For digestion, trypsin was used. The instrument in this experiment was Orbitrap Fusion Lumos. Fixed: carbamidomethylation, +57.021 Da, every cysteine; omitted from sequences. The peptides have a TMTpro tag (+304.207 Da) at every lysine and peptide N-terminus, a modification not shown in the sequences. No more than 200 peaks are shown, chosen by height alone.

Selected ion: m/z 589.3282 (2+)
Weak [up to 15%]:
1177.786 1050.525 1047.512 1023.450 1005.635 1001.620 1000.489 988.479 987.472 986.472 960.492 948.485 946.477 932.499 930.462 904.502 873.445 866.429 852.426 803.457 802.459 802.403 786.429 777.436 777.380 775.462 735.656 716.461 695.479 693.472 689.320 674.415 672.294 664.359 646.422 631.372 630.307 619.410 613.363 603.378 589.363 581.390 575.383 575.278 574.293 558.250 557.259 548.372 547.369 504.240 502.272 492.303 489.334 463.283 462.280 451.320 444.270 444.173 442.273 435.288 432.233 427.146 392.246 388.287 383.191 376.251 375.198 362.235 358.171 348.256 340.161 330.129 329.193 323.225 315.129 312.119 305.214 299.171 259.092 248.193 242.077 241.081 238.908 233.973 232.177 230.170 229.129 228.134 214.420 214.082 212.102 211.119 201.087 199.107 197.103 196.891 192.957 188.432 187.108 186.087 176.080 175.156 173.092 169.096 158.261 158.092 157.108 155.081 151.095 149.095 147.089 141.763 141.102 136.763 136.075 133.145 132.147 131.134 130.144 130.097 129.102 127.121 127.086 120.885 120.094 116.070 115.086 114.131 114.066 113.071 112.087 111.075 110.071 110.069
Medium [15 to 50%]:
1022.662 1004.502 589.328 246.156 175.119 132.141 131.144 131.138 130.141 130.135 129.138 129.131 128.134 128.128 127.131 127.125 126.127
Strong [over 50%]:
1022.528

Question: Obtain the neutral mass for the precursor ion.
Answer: Computed: 1176.642 Da. Method: (m/z − 1.00728) × 2.

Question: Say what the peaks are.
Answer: y1 +R 175.12 | y2 +A 246.16 | y3 +E 375.20 | y4 +E 504.24 | y5 +A 575.28 | y6 +N 689.32 | y7 +L 802.40 | b1 +A 376.25 | b2 +L 489.33 | b3 +N 603.38 | b4 +A 674.42 | b5 +E 803.46 | b6 +E 932.50 | y1-H2O 157.11 | y1-NH3 158.09 | y2-NH3 229.13 | y3-NH3 358.17 | y5-NH3 558.25 | y6-NH3 672.29 | b5-NH3 786.43 | a1 348.26 | a3 575.38 | a4 646.42 | a5 775.46 | a6 904.50 | parent²⁺ 589.33 | int(LNA) 299.17 | int(AEE-H2O) 312.12 | int(NAE) 315.13 | int(AEE) 330.13 | int(NAEE) 444.17 | imm R-NH3 112.09 | intact tag 305.21 | reporter 126.13 | reporter 127.12 | reporter 127.13 | reporter 127.13 | reporter 128.13 | reporter 128.13 | reporter 129.13 | reporter 129.14 | reporter 130.14 | reporter 130.14 | reporter 130.14 | reporter 131.13 | reporter 131.14 | reporter 131.14 | reporter 132.14 | reporter 132.15 | reporter 133.15

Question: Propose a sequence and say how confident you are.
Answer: ALNAEEAR
Confidence: very high
Competing matches: none close

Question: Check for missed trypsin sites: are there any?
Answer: Missed cleavages: none.

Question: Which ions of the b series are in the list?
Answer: b1, b2, b3, b4, b5 and b6.

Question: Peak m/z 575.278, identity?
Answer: Ion: y5. m/z: 575.278. Corresponds to the last 5 residues (AEEAR), charge 1+.

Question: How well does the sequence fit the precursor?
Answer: Against the calculated m/z of 589.3284, the error is -0.4 ppm.